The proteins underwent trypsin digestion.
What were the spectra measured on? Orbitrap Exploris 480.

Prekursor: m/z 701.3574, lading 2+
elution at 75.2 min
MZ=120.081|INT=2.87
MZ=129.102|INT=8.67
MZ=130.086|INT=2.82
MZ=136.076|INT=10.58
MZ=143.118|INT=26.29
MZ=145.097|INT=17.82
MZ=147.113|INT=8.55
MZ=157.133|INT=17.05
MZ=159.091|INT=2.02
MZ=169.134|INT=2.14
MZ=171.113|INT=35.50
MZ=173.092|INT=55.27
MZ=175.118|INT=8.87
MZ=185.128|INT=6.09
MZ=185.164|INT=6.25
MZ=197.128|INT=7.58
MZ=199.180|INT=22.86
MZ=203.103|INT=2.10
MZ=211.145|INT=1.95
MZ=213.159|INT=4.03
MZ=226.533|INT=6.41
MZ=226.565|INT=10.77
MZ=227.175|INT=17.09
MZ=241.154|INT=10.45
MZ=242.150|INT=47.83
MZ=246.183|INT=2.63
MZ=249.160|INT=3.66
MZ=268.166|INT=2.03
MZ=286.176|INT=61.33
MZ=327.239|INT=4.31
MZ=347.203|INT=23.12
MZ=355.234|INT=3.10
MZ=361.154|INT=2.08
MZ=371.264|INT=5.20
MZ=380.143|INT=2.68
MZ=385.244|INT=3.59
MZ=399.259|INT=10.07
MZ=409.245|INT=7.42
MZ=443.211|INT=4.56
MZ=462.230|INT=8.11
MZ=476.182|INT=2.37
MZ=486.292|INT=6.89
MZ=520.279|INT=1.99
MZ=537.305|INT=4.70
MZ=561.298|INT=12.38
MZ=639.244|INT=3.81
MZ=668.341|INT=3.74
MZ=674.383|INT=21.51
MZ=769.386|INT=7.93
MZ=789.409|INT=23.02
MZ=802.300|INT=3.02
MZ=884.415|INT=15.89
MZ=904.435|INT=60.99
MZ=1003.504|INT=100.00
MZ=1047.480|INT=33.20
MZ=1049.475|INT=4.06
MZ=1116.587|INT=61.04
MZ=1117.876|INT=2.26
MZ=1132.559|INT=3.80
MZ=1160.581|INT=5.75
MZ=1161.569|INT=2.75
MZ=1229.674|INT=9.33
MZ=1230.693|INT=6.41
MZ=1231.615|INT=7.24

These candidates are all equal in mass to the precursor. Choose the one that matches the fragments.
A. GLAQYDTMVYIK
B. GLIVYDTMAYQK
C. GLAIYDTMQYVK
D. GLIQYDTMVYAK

GLAIYDTMQYVK (C).

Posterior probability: 0.99
Peak assignments:
y1: 147.113
y2: 246.183
y3: 409.245
y4: 537.305
y5: 668.341
y6: 769.386
y7: 884.415
y8: 1047.480
y9: 1160.581
y10: 1231.615
b2: 171.113
b3: 242.150
b4: 355.234
y1-H2O: 129.102
y1-NH3: 130.086
y4-NH3: 520.279
a2: 143.118
a4: 327.239
int TMQ: 361.154
int YDT: 380.143
int DTMQ: 476.182
imm(Y): 136.076